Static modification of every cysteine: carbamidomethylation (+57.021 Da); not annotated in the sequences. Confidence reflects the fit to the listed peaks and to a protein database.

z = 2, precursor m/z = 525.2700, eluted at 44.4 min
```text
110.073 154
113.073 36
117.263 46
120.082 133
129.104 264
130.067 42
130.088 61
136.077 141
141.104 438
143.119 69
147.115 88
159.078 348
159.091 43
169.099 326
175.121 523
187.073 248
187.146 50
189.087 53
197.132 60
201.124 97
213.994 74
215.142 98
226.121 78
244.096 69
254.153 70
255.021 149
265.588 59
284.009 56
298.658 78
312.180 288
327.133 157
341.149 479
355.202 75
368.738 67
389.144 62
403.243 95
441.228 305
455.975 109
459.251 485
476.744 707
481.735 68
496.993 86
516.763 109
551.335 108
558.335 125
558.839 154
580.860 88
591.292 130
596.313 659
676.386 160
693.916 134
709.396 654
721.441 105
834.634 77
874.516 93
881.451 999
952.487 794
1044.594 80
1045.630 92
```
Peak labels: 175.121 y1 +R; 312.180 y2 +H; 459.251 y3 +F; 596.313 y4 +H; 298.658 y4++; 709.396 y5 +L; 355.202 y5++; 881.451 y7 +GD; 441.228 y7++; 952.487 y8 +A; 476.744 y8++; 169.099 b2 +PA; 226.121 b3 +G; 341.149 b4 +D; 591.292 b6 +LH; 141.104 a2; 516.763 prec-NH3++; 244.096 int(AGD); 110.073 immonium H; 120.082 immonium F
Suggested sequence: PAGDLHFHR (prob. 99%)
PTMs: none
Precursor error: +4.9 ppm
Share of listed intensity explained: 65%
Bond coverage: 8 of 8
From protein: Sterile alpha motif domain-containing protein 7 (SAMD7, Q7Z3H4)
Organism: Homo sapiens
Observed mass: 1048.525 Da
Order taken from the database: none

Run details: The sample originates from Homo sapiens. Tandem mass spectra were obtained by HCD.